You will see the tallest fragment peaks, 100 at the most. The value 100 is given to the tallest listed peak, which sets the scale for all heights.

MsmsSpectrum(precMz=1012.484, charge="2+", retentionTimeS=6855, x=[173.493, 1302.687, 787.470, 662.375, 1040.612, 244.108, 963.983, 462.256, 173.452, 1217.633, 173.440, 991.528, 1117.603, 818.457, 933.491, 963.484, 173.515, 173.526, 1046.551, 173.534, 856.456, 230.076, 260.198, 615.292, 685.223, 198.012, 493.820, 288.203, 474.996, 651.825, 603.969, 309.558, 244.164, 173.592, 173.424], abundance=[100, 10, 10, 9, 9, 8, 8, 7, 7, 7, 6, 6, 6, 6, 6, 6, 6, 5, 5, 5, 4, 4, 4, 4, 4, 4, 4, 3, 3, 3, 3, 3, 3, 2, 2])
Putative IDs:
- GWFDSEGQALDGVSISDLK [good]
Chemical formula: C89H134N22O32
Calculated mass: 2022.9535 Da
Share of listed intensity explained: 20%
Assignments:
244.108,b2
260.198,y2
462.256,y4
662.375,y6
818.457,y8
933.491,y9
1117.603,y11
1302.687,y13

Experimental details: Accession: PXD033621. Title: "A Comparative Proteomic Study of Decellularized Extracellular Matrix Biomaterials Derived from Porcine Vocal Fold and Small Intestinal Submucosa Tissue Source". The sample was obtained from Sus scrofa. Sample details: material: vocal fold; treatment: native (not decellularized). Proteins were cut into peptides with trypsin. Data acquired on Orbitrap Fusion.